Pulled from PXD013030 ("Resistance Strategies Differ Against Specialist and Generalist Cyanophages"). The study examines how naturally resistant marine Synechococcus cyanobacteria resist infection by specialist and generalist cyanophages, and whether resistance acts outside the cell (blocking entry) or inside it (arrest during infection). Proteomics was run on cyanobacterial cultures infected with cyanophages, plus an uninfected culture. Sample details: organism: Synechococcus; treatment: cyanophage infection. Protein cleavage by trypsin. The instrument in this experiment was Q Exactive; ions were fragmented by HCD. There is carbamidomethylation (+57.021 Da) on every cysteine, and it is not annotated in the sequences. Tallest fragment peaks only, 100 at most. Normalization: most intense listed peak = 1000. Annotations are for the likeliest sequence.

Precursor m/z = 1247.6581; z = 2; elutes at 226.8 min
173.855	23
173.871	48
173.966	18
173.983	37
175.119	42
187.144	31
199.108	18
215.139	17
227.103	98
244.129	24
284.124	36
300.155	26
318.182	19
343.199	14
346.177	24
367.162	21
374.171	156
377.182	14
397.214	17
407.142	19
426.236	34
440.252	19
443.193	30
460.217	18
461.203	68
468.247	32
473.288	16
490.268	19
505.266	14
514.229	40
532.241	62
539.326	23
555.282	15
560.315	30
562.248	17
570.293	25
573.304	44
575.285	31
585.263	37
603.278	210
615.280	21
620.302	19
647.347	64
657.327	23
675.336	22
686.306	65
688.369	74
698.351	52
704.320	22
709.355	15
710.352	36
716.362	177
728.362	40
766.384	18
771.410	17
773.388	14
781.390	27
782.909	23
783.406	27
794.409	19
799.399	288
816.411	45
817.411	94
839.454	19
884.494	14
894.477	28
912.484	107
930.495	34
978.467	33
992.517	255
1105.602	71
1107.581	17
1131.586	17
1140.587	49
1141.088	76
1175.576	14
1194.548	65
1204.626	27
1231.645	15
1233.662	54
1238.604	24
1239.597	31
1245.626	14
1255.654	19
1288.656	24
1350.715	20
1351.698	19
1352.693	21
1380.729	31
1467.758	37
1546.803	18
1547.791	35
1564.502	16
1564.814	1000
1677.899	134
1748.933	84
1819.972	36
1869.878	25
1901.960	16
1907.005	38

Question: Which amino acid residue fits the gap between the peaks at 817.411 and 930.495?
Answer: The interval measures 113.084 and matches leucine or isoleucine (L/I), residue mass 113.084.

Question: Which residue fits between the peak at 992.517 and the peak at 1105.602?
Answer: They sit 113.085 apart, and that matches leucine or isoleucine (L/I) (residue mass 113.084).

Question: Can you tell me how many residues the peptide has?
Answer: A total of 23 residues.

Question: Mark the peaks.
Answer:
- 1564.814: y_14
- 799.399: b_8-18
- 992.517: y_9
- 603.278: internal PEFSAA
- 374.171: internal PEF
- 1677.899: y_15
- 912.484: b_9-18
- 227.103: internal PE
- 817.411: b_8
- 1748.933: y_16
- 1141.088: y_21^2+ isotope
- 1105.602: y_10
- 461.203: internal PEFS
- 647.347: y_6
- 532.241: internal PEFSA
- 1233.662: y_11
- 1140.587: y_21^2+
- 573.304: internal PSFQL
- 175.119: y_1
- 728.362: b_7-18
- 1907.005: y_18
- 1467.758: y_13
- 1819.972: y_17
- 1547.791: y_14-17
- 930.495: b_9
- 187.144: a_2
- 1380.729: y_12
- 560.315: y_5
- 783.406: y_14^2+ isotope
- 570.293: b_5-18
- 346.177: internal PTF
- 782.909: y_14^2+
- 657.327: b_6-18
- 675.336: b_6
- 839.454: y_15^2+
- 794.409: y_7
- 440.252: internal QLPT
- 199.108: internal PT
- 460.217: internal PSFQ
- 1546.803: y_14-18
- 215.139: b_2
- 1131.586: y_21-18^2+
- 473.288: y_4
- 377.182: internal FSAA
- 343.199: internal SAAL

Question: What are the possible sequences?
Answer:
1. TIPEFSAALPSFQLPTFSSGQLR 99%

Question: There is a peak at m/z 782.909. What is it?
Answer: m/z 782.909 is assigned as y_14^2+, that is, the last 14 residues (PSFQLPTFSSGQLR), charge 2+.

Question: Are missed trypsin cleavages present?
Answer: Count: 0.

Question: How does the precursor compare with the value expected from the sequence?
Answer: The m/z calculates to 1247.6525, so the error is +4.5 ppm.

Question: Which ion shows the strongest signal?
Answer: That peak, m/z 1564.814, is y_14: the last 14 residues (PSFQLPTFSSGQLR), charge 1+.